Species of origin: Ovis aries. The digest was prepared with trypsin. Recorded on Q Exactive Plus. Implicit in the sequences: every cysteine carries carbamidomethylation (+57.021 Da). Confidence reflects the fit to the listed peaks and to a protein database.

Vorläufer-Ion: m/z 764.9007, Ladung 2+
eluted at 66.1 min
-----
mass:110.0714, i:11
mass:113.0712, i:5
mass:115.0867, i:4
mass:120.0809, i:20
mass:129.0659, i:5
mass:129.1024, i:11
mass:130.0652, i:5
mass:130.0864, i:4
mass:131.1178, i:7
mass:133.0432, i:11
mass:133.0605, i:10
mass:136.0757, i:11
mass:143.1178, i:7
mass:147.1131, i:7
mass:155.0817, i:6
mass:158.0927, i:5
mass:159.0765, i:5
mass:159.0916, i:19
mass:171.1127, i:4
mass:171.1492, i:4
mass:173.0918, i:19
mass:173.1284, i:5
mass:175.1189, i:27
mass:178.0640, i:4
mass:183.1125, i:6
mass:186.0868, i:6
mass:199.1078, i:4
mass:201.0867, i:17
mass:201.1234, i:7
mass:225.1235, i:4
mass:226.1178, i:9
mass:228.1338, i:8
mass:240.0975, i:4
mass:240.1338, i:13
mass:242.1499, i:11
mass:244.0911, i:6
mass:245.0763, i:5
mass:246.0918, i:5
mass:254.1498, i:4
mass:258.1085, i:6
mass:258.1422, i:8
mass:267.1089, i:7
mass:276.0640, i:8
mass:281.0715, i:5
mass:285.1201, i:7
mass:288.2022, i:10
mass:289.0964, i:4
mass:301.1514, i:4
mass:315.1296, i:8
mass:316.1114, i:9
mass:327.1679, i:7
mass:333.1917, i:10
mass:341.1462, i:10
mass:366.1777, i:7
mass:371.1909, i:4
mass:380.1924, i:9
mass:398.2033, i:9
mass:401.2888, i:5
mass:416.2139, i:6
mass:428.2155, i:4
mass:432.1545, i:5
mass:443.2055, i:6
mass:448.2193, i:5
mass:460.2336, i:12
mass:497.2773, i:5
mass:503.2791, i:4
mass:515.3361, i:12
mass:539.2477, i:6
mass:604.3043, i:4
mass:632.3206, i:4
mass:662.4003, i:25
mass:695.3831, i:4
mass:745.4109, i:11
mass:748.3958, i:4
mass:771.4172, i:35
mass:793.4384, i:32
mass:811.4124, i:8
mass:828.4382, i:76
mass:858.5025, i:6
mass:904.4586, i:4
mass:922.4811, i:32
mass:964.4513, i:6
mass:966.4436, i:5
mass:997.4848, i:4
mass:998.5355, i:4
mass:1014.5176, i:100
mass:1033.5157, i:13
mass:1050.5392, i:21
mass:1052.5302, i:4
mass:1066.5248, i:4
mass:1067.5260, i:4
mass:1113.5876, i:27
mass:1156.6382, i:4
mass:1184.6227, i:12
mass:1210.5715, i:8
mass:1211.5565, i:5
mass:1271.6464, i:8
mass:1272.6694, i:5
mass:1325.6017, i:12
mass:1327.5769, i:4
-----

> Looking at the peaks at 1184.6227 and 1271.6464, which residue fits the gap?
The residue mass of serine (S) is 87.0320, which matches the gap of 87.0237.

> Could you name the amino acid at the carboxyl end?
Arginine [R].

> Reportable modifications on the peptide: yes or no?
No modification to report.

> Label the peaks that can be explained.
1014.52 = y9+ | 828.44 = y8+ | 771.42 = y7+ | 1113.59 = y10+ | 175.12 = y1+ | 159.09 = Imm-W | 240.13 = b3-H2O+ | 460.23 = y4+ | 1184.62 = y11+ | 398.20 = b5-H2O+ | 1271.65 = y12+ | 258.14 = b3+ | 811.41 = y8-NH3+ | 327.17 = b4-H2O+ | 416.21 = b5+ | 443.21 = y4-NH3+ | 158.09 = y1-NH3+ | 997.48 = y9-NH3+

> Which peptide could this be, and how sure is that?
GSLSAVWGPTLGPMR (99%)

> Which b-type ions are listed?
b3 and b5.